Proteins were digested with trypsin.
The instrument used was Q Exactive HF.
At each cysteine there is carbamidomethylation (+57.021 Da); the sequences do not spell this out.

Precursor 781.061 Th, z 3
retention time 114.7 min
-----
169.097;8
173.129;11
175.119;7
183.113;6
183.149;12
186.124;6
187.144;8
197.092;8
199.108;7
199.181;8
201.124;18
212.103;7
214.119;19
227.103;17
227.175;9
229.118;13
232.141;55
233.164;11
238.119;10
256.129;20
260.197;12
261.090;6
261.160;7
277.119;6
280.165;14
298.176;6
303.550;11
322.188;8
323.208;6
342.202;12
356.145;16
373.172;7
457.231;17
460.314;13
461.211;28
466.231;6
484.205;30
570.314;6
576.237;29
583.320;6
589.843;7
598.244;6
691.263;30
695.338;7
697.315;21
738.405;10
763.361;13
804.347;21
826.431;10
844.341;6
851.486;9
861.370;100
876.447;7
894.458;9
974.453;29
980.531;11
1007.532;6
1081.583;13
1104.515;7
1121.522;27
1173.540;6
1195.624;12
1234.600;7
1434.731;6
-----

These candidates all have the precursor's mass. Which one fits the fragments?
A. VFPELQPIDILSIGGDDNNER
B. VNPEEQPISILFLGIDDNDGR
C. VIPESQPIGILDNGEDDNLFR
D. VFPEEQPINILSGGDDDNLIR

Option B: VNPEEQPISILFLGIDDNDGR. Series b and y, matched ions: 1 for A, 13 for B, 2 for C and 2 for D.

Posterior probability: 0.99
Ions assigned:
int. IS-CO 173.129
y1 175.119
int. IS-H2O 183.113
a2 186.124
b2-NH3 197.092
int. PE-CO 199.108
int. IL-CO 199.181
int. IS 201.124
int. NP 212.103
b2 214.119
int. PE 227.103
int. IL 227.175
int. ID 229.118
y2 232.141
int. LF-CO 233.164
int. LF 261.160
int. PIS-H2O 280.165
int. PIS 298.176
int. PEE 356.145
y4 461.211
int. PEEQ 484.205
y5 576.237
y6 691.263
b6 697.315
y7 804.347
y8-NH3 844.341
y8 861.370
y9 974.453
y10 1121.522
y11 1234.600
y13 1434.731